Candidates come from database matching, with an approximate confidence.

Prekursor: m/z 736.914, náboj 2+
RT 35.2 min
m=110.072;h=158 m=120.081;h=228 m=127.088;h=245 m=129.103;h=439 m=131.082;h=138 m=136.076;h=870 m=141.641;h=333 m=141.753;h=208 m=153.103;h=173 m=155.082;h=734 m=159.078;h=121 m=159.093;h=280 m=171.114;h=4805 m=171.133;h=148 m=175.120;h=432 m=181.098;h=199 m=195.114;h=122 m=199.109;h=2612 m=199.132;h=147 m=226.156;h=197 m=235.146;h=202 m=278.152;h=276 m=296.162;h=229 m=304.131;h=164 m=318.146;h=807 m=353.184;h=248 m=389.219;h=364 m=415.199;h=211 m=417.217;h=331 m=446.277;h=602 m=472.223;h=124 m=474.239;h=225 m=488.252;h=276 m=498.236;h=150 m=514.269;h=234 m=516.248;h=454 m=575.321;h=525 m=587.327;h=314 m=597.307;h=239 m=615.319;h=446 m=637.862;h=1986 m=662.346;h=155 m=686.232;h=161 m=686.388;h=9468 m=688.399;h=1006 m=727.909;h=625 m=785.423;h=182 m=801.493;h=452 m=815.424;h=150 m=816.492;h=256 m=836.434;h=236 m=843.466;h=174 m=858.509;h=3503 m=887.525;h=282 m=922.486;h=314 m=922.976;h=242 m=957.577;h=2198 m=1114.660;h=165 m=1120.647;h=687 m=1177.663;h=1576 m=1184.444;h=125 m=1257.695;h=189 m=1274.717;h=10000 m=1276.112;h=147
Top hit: TPPGYVGILEGITR (secure)
Modifications: none
Molecular formula: C67H109N17O20
Intensity explained: 88%
Protein match: Branched-chain-amino-acid aminotransferase (ilvE, A0A8S0WG78)
Protein positions: 200-213
Neutral mass: 1471.813 Da
Fragment annotation: 175.120 y1, 446.277 y4, 575.321 y5, 688.399 y6, 801.493 y7, 858.509 y8, 957.577 y9, 1120.647 y10, 1177.663 y11, 1274.717 y12, 637.862 y12^2, 686.388 y13^2, 199.109 b2, 296.162 b3, 353.184 b4, 516.248 b5, 615.319 b6, 785.423 b8, 1257.695 y12-17, 181.098 b2-18, 278.152 b3-18, 498.236 b5-18, 597.307 b6-18, 171.114 a2, 488.252 a5, 727.909 precursor-18^2, 127.088 int(PG-28), 155.082 int(PG), 195.114 int(PP), 318.146 int(PGY), 415.199 int(PPGY), 417.217 int(PGYV), 474.239 int(PGYVG), 514.269 int(PPGYV), 136.076 immonium Y

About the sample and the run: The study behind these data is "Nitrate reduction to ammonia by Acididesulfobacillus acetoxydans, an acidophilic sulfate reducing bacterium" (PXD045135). Taxon: Acididesulfobacillus acetoxydans. Experimental condition: strain: DSM 29876; material: cells; medium: anoxic basal medium with glycerol and yeast extract; time: mid-exponential phase; treatment: sulfate as electron acceptor (20 mM sulfate). The protease used was trypsin. Instrument and fragmentation method: Orbitrap Exploris 480, HCD.